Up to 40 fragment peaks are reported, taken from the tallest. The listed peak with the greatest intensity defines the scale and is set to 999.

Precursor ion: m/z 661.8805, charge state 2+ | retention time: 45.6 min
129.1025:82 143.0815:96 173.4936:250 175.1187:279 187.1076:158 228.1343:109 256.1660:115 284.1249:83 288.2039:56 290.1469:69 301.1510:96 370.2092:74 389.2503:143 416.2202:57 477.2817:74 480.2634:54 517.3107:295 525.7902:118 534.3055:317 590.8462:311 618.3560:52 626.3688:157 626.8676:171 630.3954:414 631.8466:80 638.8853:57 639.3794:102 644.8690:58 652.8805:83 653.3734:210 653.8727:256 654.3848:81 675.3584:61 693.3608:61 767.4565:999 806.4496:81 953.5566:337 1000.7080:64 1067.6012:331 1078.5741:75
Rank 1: AAINK[Carboxymethyl]HIQTLR
Probability correct: 75%
Precursor neutral mass: 1321.746 Da
Peaks accounted for:
129.1025 82 n/a
143.0815 96 b2+
173.4936 250 n/a
175.1187 279 y1+
187.1076 158 n/a
228.1343 109 int IN
256.1660 115 b3+
284.1249 83 n/a
288.2039 56 y2+
290.1469 69 n/a
301.1510 96 int NK[Carboxymethyl]
370.2092 74 b4+
389.2503 143 y3+
416.2202 57 n/a
477.2817 74 y7++
480.2634 54 n/a
517.3107 295 y4+
525.7902 118 y8-NH3++
534.3055 317 y8++
590.8462 311 y9++
618.3560 52 n/a
626.3688 157 y10++
626.8676 171 y10++ iso1
630.3954 414 y5+
631.8466 80 n/a
638.8853 57 n/a
639.3794 102 n/a
644.8690 58 n/a
652.8805 83 prec-H2O++
653.3734 210 prec-NH3++
653.8727 256 prec-NH3++ iso1
654.3848 81 n/a
675.3584 61 b6-H2O+
693.3608 61 b6+
767.4565 999 y6+
806.4496 81 b7+
953.5566 337 y7+
1000.7080 64 n/a
1067.6012 331 y8+
1078.5741 75 n/a

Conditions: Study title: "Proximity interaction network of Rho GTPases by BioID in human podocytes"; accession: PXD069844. Sample from Homo sapiens. Conditions of this sample: material: immortalized podocytes, streptavidin pulldown; treatment: BioID bait Rac1; genotype: nucleotide-free mutant. Digestion of the proteins employed trypsin. Instrument | Orbitrap Fusion.